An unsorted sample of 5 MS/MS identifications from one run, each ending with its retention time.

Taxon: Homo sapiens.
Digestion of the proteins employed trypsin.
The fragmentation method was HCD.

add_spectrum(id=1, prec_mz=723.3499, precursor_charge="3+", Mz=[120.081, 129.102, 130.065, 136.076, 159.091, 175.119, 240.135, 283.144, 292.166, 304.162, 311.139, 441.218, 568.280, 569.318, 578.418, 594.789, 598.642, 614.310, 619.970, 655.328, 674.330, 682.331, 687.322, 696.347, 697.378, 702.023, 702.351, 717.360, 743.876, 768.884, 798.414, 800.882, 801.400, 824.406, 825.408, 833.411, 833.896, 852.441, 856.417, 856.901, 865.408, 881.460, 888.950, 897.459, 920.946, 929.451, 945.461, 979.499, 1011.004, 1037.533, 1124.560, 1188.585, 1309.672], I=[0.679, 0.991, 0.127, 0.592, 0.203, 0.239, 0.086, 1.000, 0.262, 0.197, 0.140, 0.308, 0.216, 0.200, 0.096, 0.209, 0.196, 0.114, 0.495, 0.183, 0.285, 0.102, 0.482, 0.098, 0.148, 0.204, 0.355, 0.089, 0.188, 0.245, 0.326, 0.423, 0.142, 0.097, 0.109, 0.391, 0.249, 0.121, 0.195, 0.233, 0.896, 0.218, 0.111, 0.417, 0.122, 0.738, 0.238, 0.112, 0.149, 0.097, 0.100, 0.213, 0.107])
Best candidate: FYKENLGQGWM(ox)TQKHER (prob. 0.99)
Fragment annotation: 283.144 a2 | 865.408 y14++ | 929.451 y15++ | 120.081 imm. F | 136.076 imm. Y | 619.970 y15+++ | 687.322 y11++ | 800.882 y13++ | 897.459 y15-CH4SO++ | 833.411 y14-CH4SO++ | 798.414 y6 | 441.218 y3 | 674.330 y16+++ | 292.166 int. YK | 768.884 y13-CH4SO++ | 175.119 y1 | 945.461 y7 | 856.901 y14-NH3++ | 881.460 y7-CH4SO | 568.280 b4 | 594.789 y9++ | 702.023 p-CH4SO+++ | 159.091 imm. W | 569.318 y4 | 304.162 y2 | 856.417 y14-H2O++ | 743.876 y12++ | 655.328 y11-CH4SO++ | 1011.004 y16++ | 697.378 y5 | 311.139 b2 | 920.946 y15-NH3++ | 852.441 b7 | 682.331 b5 | 1124.560 y9-CH4SO | 717.360 p-H2O+++
Eluted at 21.9 min

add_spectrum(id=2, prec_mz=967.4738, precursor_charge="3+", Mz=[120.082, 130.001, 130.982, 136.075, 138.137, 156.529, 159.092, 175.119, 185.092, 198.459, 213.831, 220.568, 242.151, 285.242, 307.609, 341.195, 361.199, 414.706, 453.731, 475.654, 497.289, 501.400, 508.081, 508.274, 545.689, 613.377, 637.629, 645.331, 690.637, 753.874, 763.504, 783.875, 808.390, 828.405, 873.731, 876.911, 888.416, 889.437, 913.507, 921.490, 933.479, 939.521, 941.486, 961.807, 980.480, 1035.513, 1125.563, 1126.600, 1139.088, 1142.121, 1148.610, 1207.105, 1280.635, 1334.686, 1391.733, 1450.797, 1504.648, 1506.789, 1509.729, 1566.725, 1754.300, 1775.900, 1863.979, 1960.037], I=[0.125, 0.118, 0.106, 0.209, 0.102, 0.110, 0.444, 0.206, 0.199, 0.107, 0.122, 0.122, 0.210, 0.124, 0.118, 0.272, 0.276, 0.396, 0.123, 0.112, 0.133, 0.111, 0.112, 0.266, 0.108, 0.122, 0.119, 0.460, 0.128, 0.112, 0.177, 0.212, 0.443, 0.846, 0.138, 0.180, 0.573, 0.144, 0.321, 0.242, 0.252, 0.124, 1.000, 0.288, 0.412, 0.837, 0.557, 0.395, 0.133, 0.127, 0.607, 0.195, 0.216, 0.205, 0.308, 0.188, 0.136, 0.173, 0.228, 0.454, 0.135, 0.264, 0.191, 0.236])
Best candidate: SPRPFNEIPSPGDN(deam)GWLNLYHFWR (prob. 0.99)
Fragment annotation: 941.486 b8 | 828.405 b7 | 1035.513 y7 | 1148.610 y8 | 888.416 y14++ | 1125.563 b10 | 645.331 y4 | 1566.725 b15 | 159.092 imm. W | 808.390 y5 | 980.480 y16++ | 414.706 b7++ | 1391.733 y10 | 961.807 p-NH3+++ | 361.199 y2 | 341.195 b3 | 508.274 y3 | 921.490 y6 | 1509.729 b14 | 1280.635 y21++ | 783.875 b15++ | 136.075 imm. Y | 175.119 y1 | 1334.686 y9 | 185.092 b2 | 876.911 b16++ | 120.082 imm. F | 753.874 y11++
Eluted at 51.7 min

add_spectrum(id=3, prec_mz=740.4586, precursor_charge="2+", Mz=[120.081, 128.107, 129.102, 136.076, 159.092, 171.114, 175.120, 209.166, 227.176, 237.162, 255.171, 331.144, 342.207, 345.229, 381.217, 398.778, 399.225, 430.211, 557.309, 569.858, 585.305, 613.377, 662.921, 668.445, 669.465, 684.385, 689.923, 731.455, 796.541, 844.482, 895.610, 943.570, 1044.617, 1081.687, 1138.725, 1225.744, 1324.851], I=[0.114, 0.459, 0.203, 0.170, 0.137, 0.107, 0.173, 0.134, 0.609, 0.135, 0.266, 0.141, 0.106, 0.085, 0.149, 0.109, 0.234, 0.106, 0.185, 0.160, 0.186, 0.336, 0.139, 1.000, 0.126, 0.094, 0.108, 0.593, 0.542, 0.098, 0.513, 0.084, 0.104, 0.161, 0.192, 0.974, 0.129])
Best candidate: (ac)-LVSGWVKPIIIGR (prob. 0.99)
Fragment annotation: 668.445 y6 | 1225.744 y11 | 227.176 a2 | 731.455 p-H2O++ | 796.541 y7 | 895.610 y8 | 128.107 a1 | 613.377 y11++ | 255.171 b2 | 399.225 b4 | 1138.725 y10 | 585.305 b5 | 557.309 a5 | 175.120 y1 | 1081.687 y9 | 569.858 y10++ | 381.217 b4-H2O | 331.144 int. SGW | 662.921 y12++ | 159.092 imm. W | 237.162 b2-H2O | 398.778 y7++ | 171.114 int. IG | 430.211 int. VSGW | 342.207 b3 | 684.385 b6 | 345.229 y3
Eluted at 53.1 min

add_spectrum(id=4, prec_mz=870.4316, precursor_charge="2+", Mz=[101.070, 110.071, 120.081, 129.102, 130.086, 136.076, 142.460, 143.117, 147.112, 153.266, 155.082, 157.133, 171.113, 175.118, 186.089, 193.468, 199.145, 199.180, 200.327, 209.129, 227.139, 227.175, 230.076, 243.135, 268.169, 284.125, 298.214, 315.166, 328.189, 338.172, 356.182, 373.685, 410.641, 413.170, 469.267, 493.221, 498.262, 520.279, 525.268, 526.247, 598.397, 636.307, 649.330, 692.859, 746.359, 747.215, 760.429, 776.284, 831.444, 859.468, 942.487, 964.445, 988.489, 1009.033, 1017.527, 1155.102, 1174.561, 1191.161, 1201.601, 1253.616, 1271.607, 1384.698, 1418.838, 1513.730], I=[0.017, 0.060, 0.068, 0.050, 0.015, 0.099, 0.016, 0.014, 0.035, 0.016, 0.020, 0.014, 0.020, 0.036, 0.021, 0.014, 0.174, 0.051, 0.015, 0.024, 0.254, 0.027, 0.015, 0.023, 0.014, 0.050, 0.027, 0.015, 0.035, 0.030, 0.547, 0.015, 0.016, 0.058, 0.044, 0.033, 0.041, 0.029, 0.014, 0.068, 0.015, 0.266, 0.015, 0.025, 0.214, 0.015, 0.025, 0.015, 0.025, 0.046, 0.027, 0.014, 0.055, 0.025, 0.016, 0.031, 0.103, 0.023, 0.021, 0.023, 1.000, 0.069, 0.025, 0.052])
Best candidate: (ac)-ALEIPGEELPGVC(cam)SAR (prob. 0.99)
Fragment annotation: 1271.607 y12 | 356.182 b3 | 636.307 y12++ | 227.139 b2 | 746.359 y7 | 199.145 a2 | 1174.561 y11 | 1384.698 y13 | 413.170 int. PGEE | 988.489 y9 | 1513.730 y14 | 284.125 int. PGE | 469.267 b4 | 175.118 y1 | 328.189 a3 | 493.221 y4 | 338.172 b3-H2O | 209.129 b2-H2O | 243.135 int. LE | 155.082 int. PG | 268.169 int. IPG
Eluted at 42.5 min

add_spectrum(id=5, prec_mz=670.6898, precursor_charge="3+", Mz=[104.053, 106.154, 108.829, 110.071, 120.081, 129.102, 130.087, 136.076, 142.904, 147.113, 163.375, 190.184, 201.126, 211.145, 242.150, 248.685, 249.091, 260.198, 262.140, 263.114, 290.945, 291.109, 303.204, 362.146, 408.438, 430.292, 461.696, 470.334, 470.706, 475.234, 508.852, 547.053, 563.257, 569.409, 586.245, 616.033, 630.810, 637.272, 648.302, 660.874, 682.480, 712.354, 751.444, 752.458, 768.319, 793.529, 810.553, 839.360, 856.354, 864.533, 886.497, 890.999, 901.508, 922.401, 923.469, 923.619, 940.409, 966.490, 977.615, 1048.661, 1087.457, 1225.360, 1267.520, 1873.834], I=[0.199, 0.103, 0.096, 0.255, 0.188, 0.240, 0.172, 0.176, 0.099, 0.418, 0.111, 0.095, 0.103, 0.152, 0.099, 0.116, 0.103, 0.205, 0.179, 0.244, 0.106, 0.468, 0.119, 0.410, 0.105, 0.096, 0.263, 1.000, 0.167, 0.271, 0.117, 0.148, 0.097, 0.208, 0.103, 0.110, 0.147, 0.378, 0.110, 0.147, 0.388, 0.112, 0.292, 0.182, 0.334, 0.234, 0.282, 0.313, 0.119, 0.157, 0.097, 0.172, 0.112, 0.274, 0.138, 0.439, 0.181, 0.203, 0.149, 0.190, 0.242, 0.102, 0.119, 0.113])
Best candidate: HQAQGDMATM(ox)LQLVPLLK (prob. 0.99)
Fragment annotation: 470.334 y4 | 923.619 y8 | 147.113 y1 | 682.480 y6 | 637.272 b6 | 768.319 b7 | 839.360 b8 | 810.553 y7 | 922.401 b9-H2O | 461.696 b9-H2O++ | 110.071 imm. H | 1087.457 b10 | 129.102 y1-H2O | 793.529 y7-NH3 | 569.409 y5 | 260.198 y2 | 104.053 imm. M | 940.409 b9 | 130.087 y1-NH3 | 470.706 b9++ | 211.145 int. PL | 923.469 b17-H2O++ | 249.091 int. TM(ox) | 242.150 int. LQ
Eluted at 44.3 min